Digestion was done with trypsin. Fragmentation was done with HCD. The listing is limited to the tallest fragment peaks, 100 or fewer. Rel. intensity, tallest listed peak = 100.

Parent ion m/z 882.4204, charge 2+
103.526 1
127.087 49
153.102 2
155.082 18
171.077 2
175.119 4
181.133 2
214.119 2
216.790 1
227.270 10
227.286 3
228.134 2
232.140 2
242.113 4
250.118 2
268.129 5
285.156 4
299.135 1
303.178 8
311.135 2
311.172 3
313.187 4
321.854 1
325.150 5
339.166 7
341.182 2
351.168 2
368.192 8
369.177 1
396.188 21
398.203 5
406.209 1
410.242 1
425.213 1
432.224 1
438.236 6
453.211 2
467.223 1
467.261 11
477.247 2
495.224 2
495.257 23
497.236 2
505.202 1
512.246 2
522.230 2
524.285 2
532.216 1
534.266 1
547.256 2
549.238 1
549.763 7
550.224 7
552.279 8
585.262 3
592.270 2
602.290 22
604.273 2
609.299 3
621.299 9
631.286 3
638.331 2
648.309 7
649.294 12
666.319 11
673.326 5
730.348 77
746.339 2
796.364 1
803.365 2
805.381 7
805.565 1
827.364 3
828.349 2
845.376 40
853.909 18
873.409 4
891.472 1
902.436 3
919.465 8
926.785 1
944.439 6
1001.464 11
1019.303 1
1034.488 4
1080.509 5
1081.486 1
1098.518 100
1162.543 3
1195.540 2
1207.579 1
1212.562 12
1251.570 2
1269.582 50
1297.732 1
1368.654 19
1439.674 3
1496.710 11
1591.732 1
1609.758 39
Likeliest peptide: PGSGVGPFIM(+15.99)QQEGMGR
Certainty: weak
Other contenders: PGSGVPGFIM(+15.99)QQEGMGR [very weak]
Labelled peaks, assuming the first: 175.12 (y1), 232.14 (y2), 1212.56 (y10), 1609.76 (y15), 805.38 (y15 2+), 155.08 (b2), 242.11 (b3), 299.14 (b4), 398.20 (b5), 552.28 (b7), 532.22 (y5-NH3), 1591.73 (y15-H2O), 796.36 (y15-H2O 2+), 534.27 (b7-H2O), 127.09 (a2), 214.12 (a3), 524.29 (a7), 873.41 (precursor-H2O 2+), 311.17 (int(GVGP))